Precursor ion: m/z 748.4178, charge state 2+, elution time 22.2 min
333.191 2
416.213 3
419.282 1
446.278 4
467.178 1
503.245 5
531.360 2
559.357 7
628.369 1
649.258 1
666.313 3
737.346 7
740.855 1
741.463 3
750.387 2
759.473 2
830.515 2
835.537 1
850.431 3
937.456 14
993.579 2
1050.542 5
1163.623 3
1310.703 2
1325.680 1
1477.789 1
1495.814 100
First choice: GKFILSIAYSPDGK
Probability correct: 90%
Mods: none
Formula: C70H110N16O20
Error: +8.6 ppm
Explained intensity: 92%
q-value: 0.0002
From protein: Superkiller complex protein 8 (SKIC8, Q9GZS3)
Location: 148-161
Order taken from the database: G1-K2, P11-K14
Explained peaks: y4 (416.213), y5 (503.245), y6 (666.313), y7 (737.346), y8 (850.431), y9 (937.456), y10 (1050.542), y11 (1163.623), y12 (1310.703), b3 (333.191), b4 (446.278), b5 (559.357), b7 (759.473), b8 (830.515), b9 (993.579), b7-H2O (741.463), precursor (1495.814)

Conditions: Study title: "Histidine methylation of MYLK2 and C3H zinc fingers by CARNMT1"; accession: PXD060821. The study's record names Caenorhabditis elegans and Homo sapiens. Sample details: strain: Flp-In T-REx 293 (HEK293-derived). Proteolysis: trypsin. Run on timsTOF Pro.